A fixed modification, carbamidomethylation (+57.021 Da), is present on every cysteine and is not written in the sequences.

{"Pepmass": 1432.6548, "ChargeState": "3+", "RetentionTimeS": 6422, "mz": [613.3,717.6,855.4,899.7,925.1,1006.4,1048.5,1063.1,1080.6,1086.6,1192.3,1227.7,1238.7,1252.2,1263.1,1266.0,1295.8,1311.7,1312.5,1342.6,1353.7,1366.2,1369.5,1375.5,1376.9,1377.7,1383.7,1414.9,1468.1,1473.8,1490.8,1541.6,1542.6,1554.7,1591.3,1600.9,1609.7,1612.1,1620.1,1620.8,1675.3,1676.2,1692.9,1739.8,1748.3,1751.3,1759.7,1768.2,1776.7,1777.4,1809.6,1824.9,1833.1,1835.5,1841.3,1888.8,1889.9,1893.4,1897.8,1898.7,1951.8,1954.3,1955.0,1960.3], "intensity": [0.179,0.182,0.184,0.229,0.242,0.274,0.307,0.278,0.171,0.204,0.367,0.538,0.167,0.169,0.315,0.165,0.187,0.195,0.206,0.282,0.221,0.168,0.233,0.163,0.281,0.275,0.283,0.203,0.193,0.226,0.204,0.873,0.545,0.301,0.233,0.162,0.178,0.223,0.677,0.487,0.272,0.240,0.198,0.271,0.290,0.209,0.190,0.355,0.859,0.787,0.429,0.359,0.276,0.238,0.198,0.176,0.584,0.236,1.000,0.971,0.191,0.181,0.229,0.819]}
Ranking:
* MADAILEGQQGVSDEEVAAEQNIDLDEK[+8.0142]EK[+8.0142]SEETEATEE (90%)
Mods: a heavy SILAC label on K28 and a heavy SILAC label on K30 | Calculated mass: 4294.9253 Da | Mass error: +4.0 ppm | Backbone bonds with an ion: 13 of 38 | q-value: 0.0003 | Source protein: Small ribosomal subunit protein uS2 (rpsB, A0A6B0D0C7) | Location: 217-255 | Taxon: Staphylococcus aureus
Marked peaks:
1006.4	y9-H2O or y17++
1063.1	y18++
1080.6	y29+++
1086.6	b21++ or a11
1263.1	y22++
1312.5	y23++
1376.9	y24++
1554.7	y13
1620.1	y29++
1675.3	y30-H2O++
1748.3	y31++
1776.7	y32++
1809.6	b33++
1841.3	y33++
1897.8	y16
1898.7	y16 iso1
1954.3	y35++
1960.3	b36++

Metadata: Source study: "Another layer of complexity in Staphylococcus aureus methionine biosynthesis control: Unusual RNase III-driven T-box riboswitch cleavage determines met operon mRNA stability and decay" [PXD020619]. In terms of species, the sample is from Staphylococcus aureus subsp. aureus str. Newman. Digest: trypsin. MS2 fragmentation method: CID. Fragment tolerance: 0.5 m/z.